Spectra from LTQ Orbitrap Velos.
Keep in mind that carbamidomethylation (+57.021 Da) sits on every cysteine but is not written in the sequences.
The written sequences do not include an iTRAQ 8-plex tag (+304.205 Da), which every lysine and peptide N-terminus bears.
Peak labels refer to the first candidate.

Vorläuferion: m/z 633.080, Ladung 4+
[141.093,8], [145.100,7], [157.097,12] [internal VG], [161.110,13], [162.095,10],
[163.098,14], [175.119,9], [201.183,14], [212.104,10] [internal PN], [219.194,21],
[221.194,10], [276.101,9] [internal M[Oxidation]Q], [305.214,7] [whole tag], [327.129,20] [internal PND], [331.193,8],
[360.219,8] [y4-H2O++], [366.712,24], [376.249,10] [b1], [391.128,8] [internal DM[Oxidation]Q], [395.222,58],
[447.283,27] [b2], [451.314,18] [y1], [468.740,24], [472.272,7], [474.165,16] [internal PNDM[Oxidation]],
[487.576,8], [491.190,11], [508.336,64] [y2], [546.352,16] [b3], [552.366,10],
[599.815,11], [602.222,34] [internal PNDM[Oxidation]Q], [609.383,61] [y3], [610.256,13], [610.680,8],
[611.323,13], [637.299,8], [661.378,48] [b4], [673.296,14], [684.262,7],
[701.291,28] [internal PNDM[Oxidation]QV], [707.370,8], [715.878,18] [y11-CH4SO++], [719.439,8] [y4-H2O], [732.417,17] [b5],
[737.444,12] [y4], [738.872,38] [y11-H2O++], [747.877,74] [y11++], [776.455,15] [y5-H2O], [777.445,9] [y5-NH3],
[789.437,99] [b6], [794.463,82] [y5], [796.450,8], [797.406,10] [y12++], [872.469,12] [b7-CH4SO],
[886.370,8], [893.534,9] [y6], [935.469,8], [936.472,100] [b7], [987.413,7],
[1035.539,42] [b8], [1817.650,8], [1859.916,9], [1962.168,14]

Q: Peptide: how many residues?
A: 19 residues.

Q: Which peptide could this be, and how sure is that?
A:
1. AAVDAGM[Oxidation]VPNDM[Oxidation]QVGQTGK (85%)
2. AAVDAGM[Oxidation]VP[Oxidation]NDMQVGQTGK (15%)

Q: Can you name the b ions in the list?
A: b1, b2, b3, b4, b5, b6, b7 and b8.

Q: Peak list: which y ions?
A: y1, y2, y3, y4, y5, y6, y11 and y12.